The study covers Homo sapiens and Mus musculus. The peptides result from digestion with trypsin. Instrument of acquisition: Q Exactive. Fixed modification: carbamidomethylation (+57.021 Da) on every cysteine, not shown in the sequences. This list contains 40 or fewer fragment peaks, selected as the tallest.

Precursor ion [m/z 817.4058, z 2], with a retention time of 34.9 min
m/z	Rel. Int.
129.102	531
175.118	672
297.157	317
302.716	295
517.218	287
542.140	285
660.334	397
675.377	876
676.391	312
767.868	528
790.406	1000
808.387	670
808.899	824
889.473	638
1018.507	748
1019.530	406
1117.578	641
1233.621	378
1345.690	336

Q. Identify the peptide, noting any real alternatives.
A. VGGTSDVEVN(deam)EKKDR
Certainty: 98%
Lower-ranked matches: n/a

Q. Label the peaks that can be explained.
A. 129.102 is a2+, 175.118 is y1+, 297.157 is b4-H2O+, 517.218 is b6+, 660.334 is y11++, 675.377 is y5+, 767.868 is y14++, 790.406 is y6+, 808.387 is parent-H2O++, 808.899 is parent-NH3++, 889.473 is y7+, 1018.507 is y8+, 1117.578 is y9+